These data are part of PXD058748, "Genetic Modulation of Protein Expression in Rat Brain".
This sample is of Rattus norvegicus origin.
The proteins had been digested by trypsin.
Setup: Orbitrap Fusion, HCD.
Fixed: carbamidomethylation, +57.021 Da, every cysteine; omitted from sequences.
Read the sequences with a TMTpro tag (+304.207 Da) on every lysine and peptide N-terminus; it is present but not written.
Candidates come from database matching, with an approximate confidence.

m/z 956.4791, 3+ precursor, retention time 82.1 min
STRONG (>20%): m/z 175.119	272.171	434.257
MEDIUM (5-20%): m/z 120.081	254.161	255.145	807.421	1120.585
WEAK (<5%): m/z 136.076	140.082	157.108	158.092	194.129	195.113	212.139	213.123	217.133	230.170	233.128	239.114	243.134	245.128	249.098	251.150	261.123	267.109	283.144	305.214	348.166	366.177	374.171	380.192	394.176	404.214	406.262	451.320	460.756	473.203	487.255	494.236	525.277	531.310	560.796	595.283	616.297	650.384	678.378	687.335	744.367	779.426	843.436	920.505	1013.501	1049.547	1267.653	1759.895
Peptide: EPFELEAFYTNLHEVPYPDPR
Match confidence: secure
Modified residues: only the fixed ones | Chemical formula: C128[13C]7H192N28[15N]2O39 | Theoretical neutral mass: 2866.4139 Da | Explained intensity: 89% | Cleavages seen: 12 of 20 | Protein match: Heat shock 70 kDa protein 4L (Hspa4l, F7F2F3) | Location: 617-637 | Protein's organism: Rattus norvegicus | Measured neutral mass: 2866.415 Da
Ions assigned:
y1: 175.119
y2: 272.171
y6: 744.367
y7: 843.436
b1: 434.257
b2: 531.310
b3: 678.378
b4: 807.421
b5: 920.505
b6: 1049.547
b7: 1120.585
b8: 1267.653
y1-H2O: 157.108
y1-NH3: 158.092
y2-H2O: 254.161
y2-NH3: 255.145
a1: 406.262
a3: 650.384
a4: 779.426
int. PF-CO: 217.133
int. PY-CO: 233.128
int. HE-CO: 239.114
int. EL: 243.134
int. PF: 245.128
int. HE-H2O: 249.098
int. LH: 251.150
int. PY: 261.123
int. HE: 267.109
int. HEV-H2O: 348.166
int. HEV: 366.177
int. PFE: 374.171
int. LHE: 380.192
int. PYPD: 473.203
int. PFEL: 487.255
int. NLHE: 494.236
int. PFELE: 616.297
int. PFELEA: 687.335
Imm-F: 120.081
Imm-Y: 136.076
tag ion: 305.214